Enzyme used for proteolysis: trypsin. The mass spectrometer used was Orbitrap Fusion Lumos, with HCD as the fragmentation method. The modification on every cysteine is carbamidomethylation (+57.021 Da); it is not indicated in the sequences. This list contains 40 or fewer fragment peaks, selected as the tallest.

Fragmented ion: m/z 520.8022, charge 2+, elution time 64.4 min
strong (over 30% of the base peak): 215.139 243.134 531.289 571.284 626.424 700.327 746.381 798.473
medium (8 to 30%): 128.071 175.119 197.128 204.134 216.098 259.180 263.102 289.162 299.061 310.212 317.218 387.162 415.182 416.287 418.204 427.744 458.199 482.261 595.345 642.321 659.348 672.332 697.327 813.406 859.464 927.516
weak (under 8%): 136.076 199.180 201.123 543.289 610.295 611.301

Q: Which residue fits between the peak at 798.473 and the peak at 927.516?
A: That is a gap of 129.043, so it matches glutamate (E) (residue mass 129.043).

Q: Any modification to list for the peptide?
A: Yes - deamidation on N4.

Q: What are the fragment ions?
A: y2 +GK at 204.134, y3 +L at 317.218, y4 +V at 416.287, y6 +PI at 626.424, y8 +GN[+0.9840] at 798.473, y9 +E at 927.516, b2 +LE at 243.134, b4 +GN[+0.9840] at 415.182, a2 at 215.139, int. PIV at 310.212

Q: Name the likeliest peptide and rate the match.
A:
* LEGN[+0.9840]PIVLGK (near certain)

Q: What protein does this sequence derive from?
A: Mimecan (OGN, P20774), residues 272 to 281.